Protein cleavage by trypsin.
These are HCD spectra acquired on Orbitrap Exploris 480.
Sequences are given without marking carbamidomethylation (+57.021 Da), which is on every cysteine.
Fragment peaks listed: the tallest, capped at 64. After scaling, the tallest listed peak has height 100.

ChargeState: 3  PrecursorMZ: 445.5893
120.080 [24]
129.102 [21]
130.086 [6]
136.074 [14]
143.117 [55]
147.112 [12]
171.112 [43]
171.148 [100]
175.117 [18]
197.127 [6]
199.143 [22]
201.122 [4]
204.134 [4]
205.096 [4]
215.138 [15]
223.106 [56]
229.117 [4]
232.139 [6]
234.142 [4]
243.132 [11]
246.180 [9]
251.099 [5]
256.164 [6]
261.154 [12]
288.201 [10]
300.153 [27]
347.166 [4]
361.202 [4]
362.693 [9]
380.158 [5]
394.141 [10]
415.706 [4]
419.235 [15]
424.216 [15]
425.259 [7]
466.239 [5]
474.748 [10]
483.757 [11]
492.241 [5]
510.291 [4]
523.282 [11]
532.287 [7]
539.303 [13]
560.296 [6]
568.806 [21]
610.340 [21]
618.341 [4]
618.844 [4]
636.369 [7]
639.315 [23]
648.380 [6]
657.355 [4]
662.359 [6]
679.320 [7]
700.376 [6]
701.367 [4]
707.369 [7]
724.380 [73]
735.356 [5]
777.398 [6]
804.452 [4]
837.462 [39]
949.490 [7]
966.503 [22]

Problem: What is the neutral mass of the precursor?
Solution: Using (m/z − 1.00728) × 3, the mass is 1333.746 Da.

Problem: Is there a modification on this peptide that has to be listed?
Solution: The answer is no.

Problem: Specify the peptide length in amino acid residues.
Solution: Length: 12 residues.

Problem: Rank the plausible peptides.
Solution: VVGLEINANHLR
Assignment confidence: 99%
Other possibilities: none

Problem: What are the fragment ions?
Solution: int(GL-CO) = 143.117, int(GL) = 171.112, a2 = 171.148, y1 = 175.117, b2 = 199.143, int(LE-CO) = 215.138, int(LE) = 243.132, b3 = 256.164, y2 = 288.201, int(GLE) = 300.153, y6++ = 362.693, y7++ = 419.235, y3 = 425.259, y8-H2O++ = 474.748, y8++ = 483.757, y4 = 539.303, y10-NH3++ = 560.296, y10++ = 568.806, y5 = 610.340, y11++ = 618.341, y11++ M+1 = 618.844, y6 = 724.380, y7 = 837.462, y8 = 966.503